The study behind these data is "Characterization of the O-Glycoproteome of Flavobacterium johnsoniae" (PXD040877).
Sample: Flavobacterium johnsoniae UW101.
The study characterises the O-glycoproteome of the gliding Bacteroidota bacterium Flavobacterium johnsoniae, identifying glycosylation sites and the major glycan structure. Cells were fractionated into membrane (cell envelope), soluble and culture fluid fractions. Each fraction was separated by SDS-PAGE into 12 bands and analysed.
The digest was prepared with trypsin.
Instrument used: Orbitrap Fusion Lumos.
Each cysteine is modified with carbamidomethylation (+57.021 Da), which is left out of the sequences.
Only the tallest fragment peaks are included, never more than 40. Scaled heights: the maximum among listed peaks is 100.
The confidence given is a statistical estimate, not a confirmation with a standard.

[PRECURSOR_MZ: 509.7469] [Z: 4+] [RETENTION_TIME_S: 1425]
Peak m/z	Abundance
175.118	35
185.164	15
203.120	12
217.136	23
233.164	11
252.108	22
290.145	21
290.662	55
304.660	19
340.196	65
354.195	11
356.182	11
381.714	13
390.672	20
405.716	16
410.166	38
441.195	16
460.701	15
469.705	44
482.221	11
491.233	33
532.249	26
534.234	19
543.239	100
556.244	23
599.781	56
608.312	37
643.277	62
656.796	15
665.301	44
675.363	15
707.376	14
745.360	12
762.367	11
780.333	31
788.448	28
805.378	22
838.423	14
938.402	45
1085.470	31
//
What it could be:
1. HNKEVVMLFGTHSHEDR: confident
Chemical formula: C87H134N28O27S; Error: -5.3 ppm; Share of listed intensity explained: 64%; Taxon: Flavobacterium johnsoniae; Observed mass: 2034.958 Da; Stretches of unproven order: H1-N2, K3-V5, H14-E15
Assignments: 175.118: y1, 252.108: b2, 290.145: y2, 304.660: b5++, 354.195: b6++, 390.672: y6++, 441.195: y7++, 460.701: y8-H2O++, 469.705: y8++, 491.233: b4-H2O, 534.234: y9-H2O++, 543.239: y9++, 556.244: y4, 599.781: y10++, 608.312: b5, 643.277: y5, 665.301: y11++, 707.376: b6, 780.333: y6, 838.423: b7, 938.402: y8, 1085.470: y9